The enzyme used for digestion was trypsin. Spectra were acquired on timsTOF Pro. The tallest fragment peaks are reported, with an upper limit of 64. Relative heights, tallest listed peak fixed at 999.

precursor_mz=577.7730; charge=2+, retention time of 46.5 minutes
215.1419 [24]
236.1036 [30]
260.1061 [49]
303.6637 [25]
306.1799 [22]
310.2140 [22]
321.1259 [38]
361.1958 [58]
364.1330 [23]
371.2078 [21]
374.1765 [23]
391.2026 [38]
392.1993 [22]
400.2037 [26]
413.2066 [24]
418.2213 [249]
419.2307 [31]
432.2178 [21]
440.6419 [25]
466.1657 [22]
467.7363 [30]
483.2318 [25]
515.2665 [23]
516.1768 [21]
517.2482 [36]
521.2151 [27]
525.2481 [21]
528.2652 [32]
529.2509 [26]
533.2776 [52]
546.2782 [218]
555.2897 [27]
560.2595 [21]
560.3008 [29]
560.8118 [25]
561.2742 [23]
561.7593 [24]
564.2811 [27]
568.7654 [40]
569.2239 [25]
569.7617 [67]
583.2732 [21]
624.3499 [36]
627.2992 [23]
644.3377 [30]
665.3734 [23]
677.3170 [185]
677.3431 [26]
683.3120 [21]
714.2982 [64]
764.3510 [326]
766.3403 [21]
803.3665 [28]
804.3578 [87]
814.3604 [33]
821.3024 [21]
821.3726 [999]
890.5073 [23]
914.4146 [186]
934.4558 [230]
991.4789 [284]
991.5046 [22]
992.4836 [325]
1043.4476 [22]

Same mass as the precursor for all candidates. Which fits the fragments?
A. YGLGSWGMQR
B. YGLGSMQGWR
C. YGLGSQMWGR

Answer B: YGLGSMQGWR.

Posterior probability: 99%
Annotation: 361.20 is y2 | 418.22 is y3 | 546.28 is y4 | 677.32 is y5 | 764.35 is y6 | 821.37 is y7 | 934.46 is y8 | 467.74 is y8++ | 991.48 is y9 | 391.20 is b4 | 528.27 is y4-H2O | 529.25 is y4-NH3 | 803.37 is y7-H2O | 306.18 is a3 | 568.77 is prec-H2O++ | 260.11 is internal-MQ | 992.48 is y9 isotope